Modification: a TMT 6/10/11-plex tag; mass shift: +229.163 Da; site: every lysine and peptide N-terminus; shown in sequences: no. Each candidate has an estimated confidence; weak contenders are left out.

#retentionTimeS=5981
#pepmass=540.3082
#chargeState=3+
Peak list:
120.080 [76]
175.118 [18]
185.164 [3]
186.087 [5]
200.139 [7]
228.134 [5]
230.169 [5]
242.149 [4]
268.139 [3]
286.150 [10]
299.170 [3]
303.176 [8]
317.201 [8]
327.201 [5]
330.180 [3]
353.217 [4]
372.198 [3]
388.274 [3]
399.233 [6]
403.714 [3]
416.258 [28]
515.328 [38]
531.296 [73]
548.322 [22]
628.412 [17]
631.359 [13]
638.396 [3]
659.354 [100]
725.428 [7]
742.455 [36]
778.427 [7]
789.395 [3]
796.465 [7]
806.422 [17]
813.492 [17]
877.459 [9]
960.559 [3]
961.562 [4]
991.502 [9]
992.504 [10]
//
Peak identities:
120.08: immonium F
175.12: y_1
186.09: AN internal
200.14: NL-28 internal
228.13: NL internal
230.17: cleaved tag
242.15: LQ internal
286.15: y_2-17
299.17: ANL internal
303.18: y_2
317.20: b_1
327.20: NLV internal
388.27: a_2
399.23: y_3-17
416.26: y_3
515.33: y_4
531.30: b_3
628.41: y_5
631.36: a_4
659.35: b_4
725.43: y_6-17
742.46: y_6
778.43: a_5
789.40: b_5-17
796.47: y_7-17
806.42: b_5
813.49: y_7
877.46: b_6
960.56: y_8
961.56: y_8 13C
991.50: b_7
992.50: b_7 13C
Candidate peptides: {"SVDQFANLVLQR": "99%"}
Elemental formula: C69[13C]4H120N19[15N]O21
Intensity explained: 93%
Bond coverage: 10 of 11
Order taken from the database: V2-D3

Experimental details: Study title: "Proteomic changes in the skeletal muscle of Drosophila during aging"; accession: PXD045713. Species of origin: Drosophila melanogaster. Digestion of the proteins employed trypsin. How were the spectra acquired? On Orbitrap Fusion, using HCD.